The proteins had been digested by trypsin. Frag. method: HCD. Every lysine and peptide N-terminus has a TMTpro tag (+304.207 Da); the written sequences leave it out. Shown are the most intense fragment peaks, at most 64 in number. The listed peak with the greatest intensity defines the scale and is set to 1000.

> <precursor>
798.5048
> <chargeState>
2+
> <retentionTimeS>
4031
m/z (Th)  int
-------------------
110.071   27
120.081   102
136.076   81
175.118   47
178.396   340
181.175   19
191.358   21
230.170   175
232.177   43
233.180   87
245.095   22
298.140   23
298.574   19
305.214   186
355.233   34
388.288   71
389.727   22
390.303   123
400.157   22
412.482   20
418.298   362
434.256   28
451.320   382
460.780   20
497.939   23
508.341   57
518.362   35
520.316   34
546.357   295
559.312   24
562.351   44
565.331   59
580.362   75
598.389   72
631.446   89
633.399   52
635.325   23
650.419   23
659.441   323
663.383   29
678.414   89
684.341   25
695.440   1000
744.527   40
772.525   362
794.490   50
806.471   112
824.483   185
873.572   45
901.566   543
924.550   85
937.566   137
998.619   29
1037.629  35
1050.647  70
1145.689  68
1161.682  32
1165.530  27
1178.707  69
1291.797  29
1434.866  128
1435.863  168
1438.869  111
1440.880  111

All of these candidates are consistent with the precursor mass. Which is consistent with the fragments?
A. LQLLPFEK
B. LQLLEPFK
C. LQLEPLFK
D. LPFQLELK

B. Totals of matched b and y ions: 11 for A, 14 for B, 10 for C and 4 for D.

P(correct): 99%
Peak identities: y3 695.440, b5 901.566, y1 451.320, b1 418.298, b4 772.525, b3 659.441, b2 546.357, whole tag 305.214, y4 824.483, y5 937.566, a1 390.303, y4-H2O 806.471, imm. F 120.081, a3 631.446, y3-NH3 678.414, y2 598.389, y6 1050.647, y7 1178.707, b7 1145.689, a5 873.572, a4 744.527, a2 518.362, internal QLL 355.233, y7-NH3 1161.682, b6 998.619